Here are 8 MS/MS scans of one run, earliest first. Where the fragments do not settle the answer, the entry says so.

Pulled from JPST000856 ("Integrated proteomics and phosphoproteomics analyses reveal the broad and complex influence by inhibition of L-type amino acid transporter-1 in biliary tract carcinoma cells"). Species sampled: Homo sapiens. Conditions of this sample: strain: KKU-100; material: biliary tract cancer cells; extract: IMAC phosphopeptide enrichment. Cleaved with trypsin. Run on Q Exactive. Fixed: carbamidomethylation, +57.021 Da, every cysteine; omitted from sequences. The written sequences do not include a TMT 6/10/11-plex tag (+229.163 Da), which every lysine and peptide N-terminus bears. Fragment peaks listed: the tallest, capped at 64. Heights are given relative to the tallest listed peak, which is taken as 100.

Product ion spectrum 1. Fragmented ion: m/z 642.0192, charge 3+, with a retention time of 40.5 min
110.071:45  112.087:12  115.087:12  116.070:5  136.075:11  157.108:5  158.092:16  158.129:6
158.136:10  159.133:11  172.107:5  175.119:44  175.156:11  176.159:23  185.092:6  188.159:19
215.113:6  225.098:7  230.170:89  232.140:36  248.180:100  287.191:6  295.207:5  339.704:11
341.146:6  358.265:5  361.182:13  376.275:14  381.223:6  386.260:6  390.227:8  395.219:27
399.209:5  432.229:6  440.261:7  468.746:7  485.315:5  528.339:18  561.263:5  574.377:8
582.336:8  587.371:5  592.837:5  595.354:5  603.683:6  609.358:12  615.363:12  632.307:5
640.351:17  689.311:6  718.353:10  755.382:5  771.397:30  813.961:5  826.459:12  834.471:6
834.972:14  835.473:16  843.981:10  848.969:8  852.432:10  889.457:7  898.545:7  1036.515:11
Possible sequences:
* GVSRKS[+79.9663]PLAEEGR [fair]
* GVS[+79.9663]RKSPLAEEGR [speculative]
Localization is not certain.
Fragment annotation under the best match:
110.071:45(?)  112.087:12(Imm-R-NH3)  115.087:12(?)  116.070:5(?)  136.075:11(?)  157.108:5(y_1-H2O+)  158.092:16(y_1-NH3+)  158.129:6(?)
158.136:10(?)  159.133:11(?)  172.107:5(?)  175.119:44(y_1+)  175.156:11(?)  176.159:23(?)  185.092:6(?)  188.159:19(?)
215.113:6(y_2-NH3+)  225.098:7(?)  230.170:89(whole tag)  232.140:36(y_2+)  248.180:100(?)  287.191:6(b_1+)  295.207:5(?)  339.704:11(?)
341.146:6(?)  358.265:5(a_2+)  361.182:13(y_3+)  376.275:14(?)  381.223:6(?)  386.260:6(b_2+)  390.227:8(?)  395.219:27(?)
399.209:5(?)  432.229:6(?)  440.261:7(?)  468.746:7(?)  485.315:5(b_5-NH3++)  528.339:18(b_6-H3PO4++)  561.263:5(y_5+)  574.377:8(?)
582.336:8(?)  587.371:5(?)  592.837:5(?)  595.354:5(?)  603.683:6(?)  609.358:12(precursor-H3PO4+++)  615.363:12(?)  632.307:5(?)
640.351:17(?)  689.311:6(?)  718.353:10(?)  755.382:5(?)  771.397:30(y_7+)  813.961:5(?)  826.459:12(?)  834.471:6(?)
834.972:14(?)  835.473:16(?)  843.981:10(?)  848.969:8(?)  852.432:10(?)  889.457:7(?)  898.545:7(?)  1036.515:11(?)

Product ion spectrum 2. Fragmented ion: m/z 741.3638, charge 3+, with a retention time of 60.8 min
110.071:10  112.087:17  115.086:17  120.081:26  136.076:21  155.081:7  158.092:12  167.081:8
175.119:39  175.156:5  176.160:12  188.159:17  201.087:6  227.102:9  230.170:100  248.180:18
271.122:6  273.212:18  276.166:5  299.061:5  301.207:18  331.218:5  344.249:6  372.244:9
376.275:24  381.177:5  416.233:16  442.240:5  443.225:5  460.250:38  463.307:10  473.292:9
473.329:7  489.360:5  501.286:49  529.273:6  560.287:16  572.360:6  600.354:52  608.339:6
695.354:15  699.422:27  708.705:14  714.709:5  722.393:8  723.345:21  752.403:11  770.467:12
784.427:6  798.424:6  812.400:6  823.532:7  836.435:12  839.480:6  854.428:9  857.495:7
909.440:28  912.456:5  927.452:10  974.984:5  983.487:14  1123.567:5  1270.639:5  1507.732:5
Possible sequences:
* AAEVVASAMRPGPES[+79.9663]PSTR [firm]
Mass error: -3.1 ppm; Cleavages seen: 12 of 18; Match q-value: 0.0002
Fragment annotation:
110.071:10(?)  112.087:17(Imm-R-NH3)  115.086:17(?)  120.081:26(?)  136.076:21(?)  155.081:7(PG internal)  158.092:12(y_1-NH3+)  167.081:8(?)
175.119:39(y_1+)  175.156:5(?)  176.160:12(?)  188.159:17(?)  201.087:6(AE internal)  227.102:9(PE internal)  230.170:100(whole tag)  248.180:18(?)
271.122:6(?)  273.212:18(a_1+)  276.166:5(y_2+)  299.061:5(?)  301.207:18(b_1+)  331.218:5(?)  344.249:6(a_2+)  372.244:9(b_2+)
376.275:24(?)  381.177:5(PGPE internal)  416.233:16(?)  442.240:5(y_4-H2O+)  443.225:5(y_4-NH3+)  460.250:38(y_4+)  463.307:10(?)  473.292:9(a_3+)
473.329:7(?)  489.360:5(?)  501.286:49(b_3+)  529.273:6(y_5-H3PO4+)  560.287:16(?)  572.360:6(a_4+)  600.354:52(b_4+)  608.339:6(b_10++)
695.354:15(?)  699.422:27(b_5+)  708.705:14(precursor-H3PO4+++)  714.709:5(?)  722.393:8(?)  723.345:21(?)  752.403:11(?)  770.467:12(b_6+)
784.427:6(?)  798.424:6(b_14++)  812.400:6(?)  823.532:7(?)  836.435:12(?)  839.480:6(b_7-H2O+)  854.428:9(?)  857.495:7(b_7+)
909.440:28(y_9-H3PO4+)  912.456:5(y_18-H3PO4++)  927.452:10(?)  974.984:5(?)  983.487:14(?)  1123.567:5(?)  1270.639:5(?)  1507.732:5(?)

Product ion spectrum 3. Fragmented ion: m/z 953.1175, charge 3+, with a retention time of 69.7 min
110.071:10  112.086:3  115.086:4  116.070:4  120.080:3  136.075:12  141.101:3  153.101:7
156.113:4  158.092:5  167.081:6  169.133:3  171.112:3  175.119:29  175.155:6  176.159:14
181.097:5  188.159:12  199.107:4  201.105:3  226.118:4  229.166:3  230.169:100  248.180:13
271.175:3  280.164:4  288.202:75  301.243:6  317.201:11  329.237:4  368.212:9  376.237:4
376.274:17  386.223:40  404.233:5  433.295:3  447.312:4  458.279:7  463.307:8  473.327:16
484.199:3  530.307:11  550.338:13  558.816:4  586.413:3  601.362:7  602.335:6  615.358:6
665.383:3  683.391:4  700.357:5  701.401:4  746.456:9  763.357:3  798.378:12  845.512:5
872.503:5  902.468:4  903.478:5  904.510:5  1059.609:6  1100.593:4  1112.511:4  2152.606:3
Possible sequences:
* SSPTVYNS[+79.9663]PTDKEDYMTDLR [tentative]
* SSPTVY[+79.9663]NSPTDKEDYMTDLR [speculative]
* SSPTVYNSPT[+79.9663]DKEDYMTDLR [speculative]
Localization is not certain.
Fragment annotation under the best match:
110.071:10(?)  112.086:3(Imm-R-NH3)  115.086:4(?)  116.070:4(?)  120.080:3(?)  136.075:12(Imm-Y)  141.101:3(?)  153.101:7(?)
156.113:4(?)  158.092:5(y_1-NH3+)  167.081:6(?)  169.133:3(?)  171.112:3(?)  175.119:29(y_1+)  175.155:6(?)  176.159:14(?)
181.097:5(?)  188.159:12(?)  199.107:4(?)  201.105:3(?)  226.118:4(?)  229.166:3(?)  230.169:100(whole tag)  248.180:13(?)
271.175:3(y_2-NH3+)  280.164:4(?)  288.202:75(y_2+)  301.243:6(?)  317.201:11(b_1+)  329.237:4(?)  368.212:9(?)  376.237:4(a_2+)
376.274:17(?)  386.223:40(b_2-H2O+)  404.233:5(b_2+)  433.295:3(?)  447.312:4(?)  458.279:7(?)  463.307:8(?)  473.327:16(?)
484.199:3(?)  530.307:11(?)  550.338:13(?)  558.816:4(?)  586.413:3(?)  601.362:7(?)  602.335:6(b_4+)  615.358:6(?)
665.383:3(?)  683.391:4(b_5-H2O+)  700.357:5(y_9++)  701.401:4(b_5+)  746.456:9(?)  763.357:3(?)  798.378:12(y_6+)  845.512:5(?)
872.503:5(?)  902.468:4(?)  903.478:5(?)  904.510:5(?)  1059.609:6(?)  1100.593:4(?)  1112.511:4(?)  2152.606:3(?)

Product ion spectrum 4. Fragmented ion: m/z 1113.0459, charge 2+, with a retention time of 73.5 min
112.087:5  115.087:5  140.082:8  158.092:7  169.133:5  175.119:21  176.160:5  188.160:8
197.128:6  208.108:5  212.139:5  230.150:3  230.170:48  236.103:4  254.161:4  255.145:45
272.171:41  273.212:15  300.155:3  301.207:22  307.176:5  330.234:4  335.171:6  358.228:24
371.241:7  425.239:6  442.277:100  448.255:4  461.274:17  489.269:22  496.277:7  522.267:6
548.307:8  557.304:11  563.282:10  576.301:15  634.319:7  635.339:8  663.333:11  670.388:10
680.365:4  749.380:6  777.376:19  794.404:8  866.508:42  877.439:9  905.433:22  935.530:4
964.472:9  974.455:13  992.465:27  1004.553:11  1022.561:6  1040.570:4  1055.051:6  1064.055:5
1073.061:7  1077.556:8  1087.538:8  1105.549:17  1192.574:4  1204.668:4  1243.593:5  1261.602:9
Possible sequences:
* AGMSSNQSISS[+79.9663]PVLDAVPR [firm]
Mass error: +0.5 ppm; Cleavages seen: 17 of 18
Fragment annotation:
112.087:5(Imm-R-NH3)  115.087:5(?)  140.082:8(?)  158.092:7(y_1-NH3+)  169.133:5(PV-CO internal)  175.119:21(y_1+)  176.160:5(?)  188.160:8(?)
197.128:6(PV internal)  208.108:5(?)  212.139:5(?)  230.150:3(?)  230.170:48(whole tag)  236.103:4(?)  254.161:4(y_2-H2O+)  255.145:45(y_2-NH3+)
272.171:41(y_2+)  273.212:15(a_1+)  300.155:3(LDA internal)  301.207:22(b_1+)  307.176:5(?)  330.234:4(a_2+)  335.171:6(?)  358.228:24(b_2+)
371.241:7(y_3+)  425.239:6(PVLD internal)  442.277:100(y_4+)  448.255:4(?)  461.274:17(a_3+)  489.269:22(b_3+)  496.277:7(PVLDA internal)  522.267:6(?)
548.307:8(a_4+)  557.304:11(y_5+)  563.282:10(?)  576.301:15(b_4+)  634.319:7(?)  635.339:8(a_5+)  663.333:11(b_5+)  670.388:10(y_6+)
680.365:4(?)  749.380:6(a_6+)  777.376:19(b_6+)  794.404:8(?)  866.508:42(y_8+)  877.439:9(a_7+)  905.433:22(b_7+)  935.530:4(y_9-H3PO4+)
964.472:9(a_8+)  974.455:13(b_8-H2O+)  992.465:27(b_8+)  1004.553:11(?)  1022.561:6(y_10-H3PO4+)  1040.570:4(?)  1055.051:6(?)  1064.055:5(precursor-H3PO4++)
1073.061:7(?)  1077.556:8(a_9+)  1087.538:8(b_9-H2O+)  1105.549:17(b_9+)  1192.574:4(b_10+)  1204.668:4(?)  1243.593:5(?)  1261.602:9(b_11-H3PO4+)

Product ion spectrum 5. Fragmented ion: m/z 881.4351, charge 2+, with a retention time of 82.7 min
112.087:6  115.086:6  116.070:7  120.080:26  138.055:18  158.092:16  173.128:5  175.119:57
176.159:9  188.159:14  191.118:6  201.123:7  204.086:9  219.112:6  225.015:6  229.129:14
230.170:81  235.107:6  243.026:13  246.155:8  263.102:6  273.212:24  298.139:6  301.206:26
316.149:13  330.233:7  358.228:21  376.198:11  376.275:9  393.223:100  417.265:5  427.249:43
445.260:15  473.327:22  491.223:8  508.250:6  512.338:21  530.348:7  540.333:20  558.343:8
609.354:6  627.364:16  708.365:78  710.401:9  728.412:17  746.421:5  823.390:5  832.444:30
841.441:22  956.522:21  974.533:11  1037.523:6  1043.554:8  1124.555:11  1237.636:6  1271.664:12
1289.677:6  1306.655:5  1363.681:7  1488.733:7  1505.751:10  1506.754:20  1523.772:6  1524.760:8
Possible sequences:
* AGS[+79.9663]ISTLDSLDFAR [fair]
* AGSIS[+79.9663]TLDSLDFAR [speculative]
Localization is not certain.
Fragment annotation under the best match:
112.087:6(Imm-R-NH3)  115.086:6(?)  116.070:7(?)  120.080:26(Imm-F)  138.055:18(?)  158.092:16(y_1-NH3+)  173.128:5(IS-CO internal)  175.119:57(y_1+)
176.159:9(?)  188.159:14(?)  191.118:6(FA-CO internal)  201.123:7(IS internal)  204.086:9(?)  219.112:6(FA internal)  225.015:6(?)  229.129:14(y_2-NH3+)
230.170:81(whole tag)  235.107:6(DF-CO internal)  243.026:13(?)  246.155:8(y_2+)  263.102:6(DF internal)  273.212:24(a_1+)  298.139:6(LDS-H2O internal)  301.206:26(b_1+)
316.149:13(LDS internal)  330.233:7(a_2+)  358.228:21(b_2+)  376.198:11(y_3-NH3+)  376.275:9(?)  393.223:100(y_3+)  417.265:5(?)  427.249:43(b_3-H3PO4+)
445.260:15(?)  473.327:22(?)  491.223:8(y_4-NH3+)  508.250:6(y_4+)  512.338:21(?)  530.348:7(?)  540.333:20(b_4-H3PO4+)  558.343:8(?)
609.354:6(?)  627.364:16(b_5-H3PO4+)  708.365:78(y_6+)  710.401:9(?)  728.412:17(b_6-H3PO4+)  746.421:5(?)  823.390:5(y_7+)  832.444:30(precursor-H3PO4++)
841.441:22(?)  956.522:21(b_8-H3PO4+)  974.533:11(?)  1037.523:6(y_9+)  1043.554:8(b_9-H3PO4+)  1124.555:11(y_10+)  1237.636:6(y_11+)  1271.664:12(b_11-H3PO4+)
1289.677:6(?)  1306.655:5(y_12-H3PO4+)  1363.681:7(y_13-H3PO4+)  1488.733:7(?)  1505.751:10(?)  1506.754:20(?)  1523.772:6(?)  1524.760:8(?)

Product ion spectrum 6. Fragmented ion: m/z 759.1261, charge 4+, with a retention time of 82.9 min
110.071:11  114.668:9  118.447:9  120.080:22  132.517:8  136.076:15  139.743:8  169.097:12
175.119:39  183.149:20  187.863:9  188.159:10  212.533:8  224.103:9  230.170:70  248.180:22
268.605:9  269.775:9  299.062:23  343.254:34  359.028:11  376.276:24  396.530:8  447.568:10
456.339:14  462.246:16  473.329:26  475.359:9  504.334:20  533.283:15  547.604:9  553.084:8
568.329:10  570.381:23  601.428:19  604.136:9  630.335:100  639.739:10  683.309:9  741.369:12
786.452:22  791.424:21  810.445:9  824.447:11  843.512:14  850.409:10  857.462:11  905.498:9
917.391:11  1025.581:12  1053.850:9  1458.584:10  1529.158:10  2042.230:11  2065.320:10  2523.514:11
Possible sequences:
* LINSELGS[+79.9663]PSRTDPLDGDVQPATWR [fair]
* LINSELGSPS[+79.9663]RTDPLDGDVQPATWR [speculative]
* LINSELGSPSRT[+79.9663]DPLDGDVQPATWR [speculative]
Localization is not certain.
Fragment annotation under the best match:
110.071:11(?)  114.668:9(?)  118.447:9(?)  120.080:22(?)  132.517:8(?)  136.076:15(?)  139.743:8(?)  169.097:12(?)
175.119:39(y_1+)  183.149:20(?)  187.863:9(?)  188.159:10(?)  212.533:8(?)  224.103:9(?)  230.170:70(whole tag)  248.180:22(?)
268.605:9(?)  269.775:9(?)  299.062:23(?)  343.254:34(b_1+)  359.028:11(?)  376.276:24(?)  396.530:8(?)  447.568:10(?)
456.339:14(b_2+)  462.246:16(y_3+)  473.329:26(?)  475.359:9(?)  504.334:20(?)  533.283:15(y_4+)  547.604:9(?)  553.084:8(?)
568.329:10(?)  570.381:23(b_3+)  601.428:19(?)  604.136:9(?)  630.335:100(y_5+)  639.739:10(?)  683.309:9(?)  741.369:12(y_6-NH3+)
786.452:22(b_5+)  791.424:21(b_13-H3PO4++)  810.445:9(?)  824.447:11(?)  843.512:14(?)  850.409:10(?)  857.462:11(y_7+)  905.498:9(?)
917.391:11(?)  1025.581:12(b_8-H3PO4+)  1053.850:9(?)  1458.584:10(?)  1529.158:10(?)  2042.230:11(?)  2065.320:10(?)  2523.514:11(?)

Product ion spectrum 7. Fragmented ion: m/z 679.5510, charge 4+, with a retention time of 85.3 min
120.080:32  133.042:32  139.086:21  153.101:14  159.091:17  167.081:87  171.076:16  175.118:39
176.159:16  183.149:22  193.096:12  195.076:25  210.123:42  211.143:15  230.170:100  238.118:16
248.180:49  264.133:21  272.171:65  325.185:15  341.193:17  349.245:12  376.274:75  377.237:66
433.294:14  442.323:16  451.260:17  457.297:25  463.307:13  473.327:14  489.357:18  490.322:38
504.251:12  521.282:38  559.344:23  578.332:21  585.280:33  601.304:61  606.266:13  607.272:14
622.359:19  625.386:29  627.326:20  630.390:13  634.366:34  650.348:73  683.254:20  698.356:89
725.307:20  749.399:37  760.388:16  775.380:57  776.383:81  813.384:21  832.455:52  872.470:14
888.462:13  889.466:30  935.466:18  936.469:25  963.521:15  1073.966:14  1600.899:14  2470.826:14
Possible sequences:
* FICVT[+79.9663]PTTCSNTIDLPM[+15.9949]S[+79.9663]PR [good]
Mass error: -0.4 ppm; Cleavages seen: 6 of 19; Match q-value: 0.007
Fragment annotation:
120.080:32(Imm-F)  133.042:32(Imm-C(cam))  139.086:21(?)  153.101:14(?)  159.091:17(?)  167.081:87(?)  171.076:16(?)  175.118:39(y_1+)
176.159:16(?)  183.149:22(?)  193.096:12(?)  195.076:25(?)  210.123:42(?)  211.143:15(?)  230.170:100(whole tag)  238.118:16(?)
248.180:49(?)  264.133:21(?)  272.171:65(y_2+)  325.185:15(?)  341.193:17(y_3-H3PO4+)  349.245:12(a_1+)  376.274:75(?)  377.237:66(b_1+)
433.294:14(?)  442.323:16(?)  451.260:17(?)  457.297:25(?)  463.307:13(?)  473.327:14(?)  489.357:18(?)  490.322:38(b_2+)
504.251:12(?)  521.282:38(?)  559.344:23(?)  578.332:21(?)  585.280:33(y_5-H3PO4+)  601.304:61(?)  606.266:13(?)  607.272:14(?)
622.359:19(a_3+)  625.386:29(?)  627.326:20(?)  630.390:13(?)  634.366:34(?)  650.348:73(b_3+)  683.254:20(y_5+)  698.356:89(y_6-H3PO4+)
725.307:20(?)  749.399:37(?)  760.388:16(?)  775.380:57(?)  776.383:81(?)  813.384:21(y_7-H3PO4+)  832.455:52(b_5-H3PO4+)  872.470:14(?)
888.462:13(?)  889.466:30(?)  935.466:18(?)  936.469:25(?)  963.521:15(?)  1073.966:14(?)  1600.899:14(?)  2470.826:14(?)

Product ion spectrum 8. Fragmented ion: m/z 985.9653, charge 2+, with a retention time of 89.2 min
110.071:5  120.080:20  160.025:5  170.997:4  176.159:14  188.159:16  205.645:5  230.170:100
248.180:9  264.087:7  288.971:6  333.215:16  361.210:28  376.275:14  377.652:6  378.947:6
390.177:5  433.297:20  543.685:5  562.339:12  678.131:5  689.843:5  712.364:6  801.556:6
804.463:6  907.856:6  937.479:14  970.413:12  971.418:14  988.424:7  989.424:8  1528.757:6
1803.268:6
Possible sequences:
* MYS[+79.9663]FDDVLEEGK [good]
Mass error: +0.5 ppm; Cleavages seen: 5 of 11
Fragment annotation:
110.071:5(?)  120.080:20(Imm-F)  160.025:5(?)  170.997:4(?)  176.159:14(?)  188.159:16(?)  205.645:5(?)  230.170:100(whole tag)
248.180:9(?)  264.087:7(?)  288.971:6(?)  333.215:16(a_1+)  361.210:28(b_1+)  376.275:14(y_1+)  377.652:6(?)  378.947:6(?)
390.177:5(?)  433.297:20(y_2+)  543.685:5(?)  562.339:12(y_3+)  678.131:5(?)  689.843:5(?)  712.364:6(?)  801.556:6(?)
804.463:6(y_5+)  907.856:6(?)  937.479:14(?)  970.413:12(b_6-H3PO4+)  971.418:14(b_6-H3PO4+ iso1)  988.424:7(?)  989.424:8(?)  1528.757:6(?)
1803.268:6(?)